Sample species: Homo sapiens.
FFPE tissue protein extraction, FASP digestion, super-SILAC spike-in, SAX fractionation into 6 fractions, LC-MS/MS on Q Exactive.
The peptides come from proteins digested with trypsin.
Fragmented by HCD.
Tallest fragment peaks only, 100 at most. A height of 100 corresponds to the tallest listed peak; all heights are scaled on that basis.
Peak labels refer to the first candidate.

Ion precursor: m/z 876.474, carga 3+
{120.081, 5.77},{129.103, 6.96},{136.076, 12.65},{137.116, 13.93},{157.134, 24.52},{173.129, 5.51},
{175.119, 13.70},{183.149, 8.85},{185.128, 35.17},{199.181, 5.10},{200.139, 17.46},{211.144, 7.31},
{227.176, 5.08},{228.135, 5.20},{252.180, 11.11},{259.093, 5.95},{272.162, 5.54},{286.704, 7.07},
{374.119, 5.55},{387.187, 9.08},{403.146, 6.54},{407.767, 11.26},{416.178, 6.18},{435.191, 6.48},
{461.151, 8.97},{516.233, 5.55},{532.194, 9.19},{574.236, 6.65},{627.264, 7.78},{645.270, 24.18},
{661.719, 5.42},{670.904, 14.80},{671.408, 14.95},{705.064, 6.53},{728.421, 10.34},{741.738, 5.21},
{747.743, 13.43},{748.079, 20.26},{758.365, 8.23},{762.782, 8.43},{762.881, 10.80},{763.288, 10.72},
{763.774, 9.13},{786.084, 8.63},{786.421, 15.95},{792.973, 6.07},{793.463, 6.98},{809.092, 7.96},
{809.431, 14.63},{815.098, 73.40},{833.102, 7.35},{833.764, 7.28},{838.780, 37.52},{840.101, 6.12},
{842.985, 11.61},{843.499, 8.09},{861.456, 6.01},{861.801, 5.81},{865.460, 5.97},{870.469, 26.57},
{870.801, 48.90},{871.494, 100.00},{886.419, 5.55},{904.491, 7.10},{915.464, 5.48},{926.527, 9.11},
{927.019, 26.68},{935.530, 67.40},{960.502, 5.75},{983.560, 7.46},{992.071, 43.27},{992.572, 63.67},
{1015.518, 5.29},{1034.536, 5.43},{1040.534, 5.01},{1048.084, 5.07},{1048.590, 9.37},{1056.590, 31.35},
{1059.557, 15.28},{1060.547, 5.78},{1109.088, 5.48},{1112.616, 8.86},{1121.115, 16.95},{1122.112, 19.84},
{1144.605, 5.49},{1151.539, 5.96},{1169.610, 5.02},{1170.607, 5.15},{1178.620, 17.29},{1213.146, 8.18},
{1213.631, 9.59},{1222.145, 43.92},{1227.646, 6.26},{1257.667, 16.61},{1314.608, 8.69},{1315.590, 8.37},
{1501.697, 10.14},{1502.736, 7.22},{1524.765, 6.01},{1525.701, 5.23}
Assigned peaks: y(1) at 175.119, y(4)(2+) at 286.704, y(6)(2+) at 407.767, y(11)(2+) at 670.904, y(12)(2+) at 728.421, y(14)(2+) at 842.985, y(15)(2+) at 871.494, y(16)(2+) at 935.530, y(17)(2+) at 992.071, y(18)(2+) at 1056.590, y(19)(2+) at 1121.115, y(20)(2+) at 1178.620, y(20)(3+) at 786.084, y(21)(2+) at 1222.145, y(21)(3+) at 815.098, y(22)(2+) at 1257.667, y(22)(3+) at 838.780, b(2) at 185.128, b(3) at 272.162, b(4) at 387.187, b(5) at 516.233, b(6) at 645.270, b(7) at 758.365, b(8) at 886.419, b(21)(2+) at 1170.607, y(3)-17(2+) at 200.139, y(16)-18(2+) at 926.527, y(16)-17(2+) at 927.019, y(17)-17(2+) at 983.560, y(18)-17(2+) at 1048.084, y(19)-17(2+) at 1112.616, y(20)-18(2+) at 1169.610, y(21)-18(2+) at 1213.146, y(21)-17(2+) at 1213.631, b(6)-18 at 627.264, a(2) at 157.134, prec-18(3+) at 870.469, prec-17(3+) at 870.801, internal-EE at 259.093, internal-DEE at 374.119, internal-ASDE at 403.146, internal-SDEE at 461.151, y(11)(2+)+i at 671.408, y(20)(3+)+i at 786.421, y(17)(2+)+i at 992.572, y(18)-17(2+)+i at 1048.590
Putative peptide: IASDEEIQGTKDAVIQDLERKLR, 99%
Chemical formula: C111H191N33O40 | Calculated mass: 2626.3926 Da | Explained intensity: 69% | Bonds covered: 15 of 22 | Organism: Homo sapiens | Order not fixed by the main ion series: T10-K11, A13-D17, L18-E19, R20-K21